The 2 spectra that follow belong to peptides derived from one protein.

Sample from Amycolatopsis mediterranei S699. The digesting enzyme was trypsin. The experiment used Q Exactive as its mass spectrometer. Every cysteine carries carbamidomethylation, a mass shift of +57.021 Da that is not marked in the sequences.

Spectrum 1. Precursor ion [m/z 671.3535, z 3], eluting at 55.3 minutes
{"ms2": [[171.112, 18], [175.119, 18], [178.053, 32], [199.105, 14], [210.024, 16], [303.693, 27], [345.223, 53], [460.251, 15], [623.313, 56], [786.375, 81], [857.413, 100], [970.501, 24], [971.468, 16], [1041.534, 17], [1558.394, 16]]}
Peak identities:
y1 +R 175.119
y3 +GL 345.223
y4 +D 460.251
y5 +Y 623.313
y6 +Y 786.375
y7 +A 857.413
y8 +L 970.501
y9 +A 1041.534
b2 +LG 171.112
internal PT 199.105
Hits:
1. LGIPTPGFSTALAYYDGLR (99%)

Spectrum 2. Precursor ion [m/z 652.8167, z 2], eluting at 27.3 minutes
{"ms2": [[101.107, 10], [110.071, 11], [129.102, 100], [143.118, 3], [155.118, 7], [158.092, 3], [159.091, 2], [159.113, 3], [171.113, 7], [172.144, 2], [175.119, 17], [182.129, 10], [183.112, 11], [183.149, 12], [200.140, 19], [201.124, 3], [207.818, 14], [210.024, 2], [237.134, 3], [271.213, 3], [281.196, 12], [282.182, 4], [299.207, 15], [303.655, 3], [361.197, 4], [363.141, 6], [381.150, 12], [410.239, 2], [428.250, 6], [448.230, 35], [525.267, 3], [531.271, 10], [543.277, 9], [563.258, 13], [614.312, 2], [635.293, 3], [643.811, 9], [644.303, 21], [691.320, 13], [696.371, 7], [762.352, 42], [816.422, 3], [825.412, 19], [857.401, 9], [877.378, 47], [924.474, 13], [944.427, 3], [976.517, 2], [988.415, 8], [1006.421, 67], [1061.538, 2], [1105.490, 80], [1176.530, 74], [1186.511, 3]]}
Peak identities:
y1 +R 175.119
y2 +W 361.197
y3 +S 448.230
y4 +D 563.258
y5 +Q 691.320
y6 +A 762.352
y7 +D 877.378
y8 +E 1006.421
y9 +V 1105.490
y10 +A 1176.530
b2 +KA 200.140
b3 +V 299.207
b4 +E 428.250
b5 +D 543.277
b6 +A 614.312
b8 +QD 857.401
b9 +S 944.427
y1-17 158.092
y8-18 988.415
b2-18 182.129
b2-17 183.112
b3-18 281.196
b3-17 282.182
b4-18 410.239
b5-18 525.267
a1 101.107
a2 172.144
a3 271.213
precursor-18^2+ 643.811
precursor-17^2+ 644.303
internal AV-28 143.118
internal AV 171.113
imm. W 159.091
Hits:
1. KAVEDAQDSWR (99%)
Probable second peptide in the scan: DQHVETSVYAR (2+, m/z 652.81): b3 381.150, y6 696.371, y7 825.412, y8 924.474, y9 1061.538

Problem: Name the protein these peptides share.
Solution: 6-phosphogluconate dehydrogenase, decarboxylating (RAM_02020, A0A9R0NQT7).

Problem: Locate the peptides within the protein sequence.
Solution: KAVEDAQDSWR (398-408), LGIPTPGFSTALAYYDGLR (417-435).

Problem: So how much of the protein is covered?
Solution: The peptides cover 30 of the 479 residues, i.e. 6%.